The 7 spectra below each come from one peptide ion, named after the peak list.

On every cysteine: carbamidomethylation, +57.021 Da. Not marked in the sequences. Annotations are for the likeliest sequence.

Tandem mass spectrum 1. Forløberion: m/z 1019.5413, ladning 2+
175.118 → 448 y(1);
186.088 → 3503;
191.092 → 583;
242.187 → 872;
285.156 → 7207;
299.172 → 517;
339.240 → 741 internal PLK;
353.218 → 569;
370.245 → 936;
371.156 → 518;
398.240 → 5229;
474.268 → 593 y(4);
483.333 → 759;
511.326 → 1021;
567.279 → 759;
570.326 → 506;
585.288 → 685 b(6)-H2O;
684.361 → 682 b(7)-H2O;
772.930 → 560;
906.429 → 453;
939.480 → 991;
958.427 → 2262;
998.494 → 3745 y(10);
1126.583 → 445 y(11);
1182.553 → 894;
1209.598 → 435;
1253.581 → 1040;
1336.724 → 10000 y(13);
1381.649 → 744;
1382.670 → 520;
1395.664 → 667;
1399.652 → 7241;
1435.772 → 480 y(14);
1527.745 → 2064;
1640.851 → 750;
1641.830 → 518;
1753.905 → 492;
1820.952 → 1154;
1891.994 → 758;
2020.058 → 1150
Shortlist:
1. ITDATTVPLKPTGGPDLEGR (90%)

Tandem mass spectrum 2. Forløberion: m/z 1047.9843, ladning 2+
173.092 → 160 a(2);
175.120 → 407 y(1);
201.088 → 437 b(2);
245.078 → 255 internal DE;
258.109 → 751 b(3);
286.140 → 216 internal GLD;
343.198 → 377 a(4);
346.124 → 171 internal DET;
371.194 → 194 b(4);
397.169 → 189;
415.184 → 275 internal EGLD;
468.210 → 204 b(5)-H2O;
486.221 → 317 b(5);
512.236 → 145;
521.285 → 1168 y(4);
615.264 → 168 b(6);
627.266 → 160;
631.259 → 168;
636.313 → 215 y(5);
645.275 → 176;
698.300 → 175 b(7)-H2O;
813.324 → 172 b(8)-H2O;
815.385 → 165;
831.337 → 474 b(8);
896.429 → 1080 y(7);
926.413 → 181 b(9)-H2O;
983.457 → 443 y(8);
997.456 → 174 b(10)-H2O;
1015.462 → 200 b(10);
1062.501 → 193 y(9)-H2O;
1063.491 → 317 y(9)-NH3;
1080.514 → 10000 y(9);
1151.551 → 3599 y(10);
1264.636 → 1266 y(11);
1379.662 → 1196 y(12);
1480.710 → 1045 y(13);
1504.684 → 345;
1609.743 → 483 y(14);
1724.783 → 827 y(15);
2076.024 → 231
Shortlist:
1. AEGLDETDLAPSPYDQFAR (99%)

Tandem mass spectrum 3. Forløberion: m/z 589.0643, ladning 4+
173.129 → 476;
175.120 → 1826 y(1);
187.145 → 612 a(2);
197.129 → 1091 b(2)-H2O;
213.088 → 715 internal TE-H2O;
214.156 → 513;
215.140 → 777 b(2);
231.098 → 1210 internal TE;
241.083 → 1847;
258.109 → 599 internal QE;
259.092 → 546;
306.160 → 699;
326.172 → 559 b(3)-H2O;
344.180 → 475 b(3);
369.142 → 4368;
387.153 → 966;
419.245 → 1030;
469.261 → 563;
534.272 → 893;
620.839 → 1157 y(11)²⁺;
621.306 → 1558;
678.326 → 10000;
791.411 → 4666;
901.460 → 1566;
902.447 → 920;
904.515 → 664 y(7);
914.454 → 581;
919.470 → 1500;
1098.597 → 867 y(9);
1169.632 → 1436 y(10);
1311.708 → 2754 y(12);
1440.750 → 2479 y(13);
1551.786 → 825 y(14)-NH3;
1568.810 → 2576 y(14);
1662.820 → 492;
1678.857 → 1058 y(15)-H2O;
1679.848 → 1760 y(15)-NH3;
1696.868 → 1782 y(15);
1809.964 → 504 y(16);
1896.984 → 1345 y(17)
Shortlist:
1. ITELSIQQEAAAGHPELRPHR (99%)

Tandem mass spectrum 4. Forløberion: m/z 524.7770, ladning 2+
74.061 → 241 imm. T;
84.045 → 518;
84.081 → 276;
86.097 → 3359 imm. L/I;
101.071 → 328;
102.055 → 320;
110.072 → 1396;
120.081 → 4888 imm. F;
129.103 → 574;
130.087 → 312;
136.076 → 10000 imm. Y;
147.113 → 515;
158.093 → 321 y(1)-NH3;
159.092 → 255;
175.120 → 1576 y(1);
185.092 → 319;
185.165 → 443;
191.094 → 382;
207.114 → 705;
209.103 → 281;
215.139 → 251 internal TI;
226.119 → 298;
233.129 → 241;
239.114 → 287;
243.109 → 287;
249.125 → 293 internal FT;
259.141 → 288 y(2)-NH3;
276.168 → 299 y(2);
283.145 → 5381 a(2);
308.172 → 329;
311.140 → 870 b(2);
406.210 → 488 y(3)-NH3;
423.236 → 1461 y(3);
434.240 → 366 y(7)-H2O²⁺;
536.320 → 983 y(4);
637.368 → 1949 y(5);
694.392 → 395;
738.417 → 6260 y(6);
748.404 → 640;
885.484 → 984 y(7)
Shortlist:
1. YFTTIFTR (99%)

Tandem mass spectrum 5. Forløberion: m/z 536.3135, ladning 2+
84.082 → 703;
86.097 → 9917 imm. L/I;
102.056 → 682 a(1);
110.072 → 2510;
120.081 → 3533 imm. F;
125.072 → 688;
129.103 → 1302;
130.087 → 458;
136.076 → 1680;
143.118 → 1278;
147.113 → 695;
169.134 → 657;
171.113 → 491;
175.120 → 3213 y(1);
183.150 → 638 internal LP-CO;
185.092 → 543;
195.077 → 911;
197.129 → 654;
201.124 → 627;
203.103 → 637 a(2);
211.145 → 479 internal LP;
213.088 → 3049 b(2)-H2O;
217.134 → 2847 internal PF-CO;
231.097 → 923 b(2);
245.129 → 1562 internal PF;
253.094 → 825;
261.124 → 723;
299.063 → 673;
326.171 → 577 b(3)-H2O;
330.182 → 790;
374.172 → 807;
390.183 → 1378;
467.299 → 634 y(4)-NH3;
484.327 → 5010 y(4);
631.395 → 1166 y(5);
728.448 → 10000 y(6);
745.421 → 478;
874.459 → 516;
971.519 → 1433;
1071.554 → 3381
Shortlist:
1. ETLPFPLVR (99%)

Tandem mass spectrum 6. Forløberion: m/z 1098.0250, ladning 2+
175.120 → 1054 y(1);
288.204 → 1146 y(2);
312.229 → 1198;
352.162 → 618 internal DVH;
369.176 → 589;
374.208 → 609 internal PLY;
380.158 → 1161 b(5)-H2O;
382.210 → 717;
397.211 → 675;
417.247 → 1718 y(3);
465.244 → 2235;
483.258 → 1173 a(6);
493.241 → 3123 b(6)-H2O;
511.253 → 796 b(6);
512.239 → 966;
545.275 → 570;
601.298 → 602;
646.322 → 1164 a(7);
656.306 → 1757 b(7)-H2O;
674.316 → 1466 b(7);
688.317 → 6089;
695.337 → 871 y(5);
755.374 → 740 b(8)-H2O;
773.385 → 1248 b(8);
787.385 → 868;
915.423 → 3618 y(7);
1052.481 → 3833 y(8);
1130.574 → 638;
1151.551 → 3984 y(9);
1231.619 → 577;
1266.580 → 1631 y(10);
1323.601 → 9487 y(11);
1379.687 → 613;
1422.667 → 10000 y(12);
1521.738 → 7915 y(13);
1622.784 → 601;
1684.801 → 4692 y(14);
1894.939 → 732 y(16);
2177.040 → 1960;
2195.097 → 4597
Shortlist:
1. EGGGPLYVVGDVHGYYDELR (99%)

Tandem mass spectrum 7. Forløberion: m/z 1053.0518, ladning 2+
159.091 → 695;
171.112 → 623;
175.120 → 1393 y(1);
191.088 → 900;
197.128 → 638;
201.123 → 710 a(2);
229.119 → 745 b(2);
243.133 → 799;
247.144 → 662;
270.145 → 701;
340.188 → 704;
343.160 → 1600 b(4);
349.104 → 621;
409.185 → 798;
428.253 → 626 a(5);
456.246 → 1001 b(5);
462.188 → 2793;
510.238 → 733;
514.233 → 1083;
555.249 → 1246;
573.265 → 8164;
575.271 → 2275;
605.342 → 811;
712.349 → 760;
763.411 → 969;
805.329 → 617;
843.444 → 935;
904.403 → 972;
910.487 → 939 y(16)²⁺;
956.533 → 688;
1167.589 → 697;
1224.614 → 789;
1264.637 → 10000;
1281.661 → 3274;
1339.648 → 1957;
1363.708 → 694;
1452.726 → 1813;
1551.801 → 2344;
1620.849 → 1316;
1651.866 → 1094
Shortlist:
1. DLGGIVVIDFIDMVLESNR (90%)

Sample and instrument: Taxonomy: Streptomyces rimosus subsp. rimosus. Protease for the digest: trypsin. Instrument | Q Exactive HF. Multiply charged fragments may be listed at their singly charged m/z, since the data were charge-deconvoluted.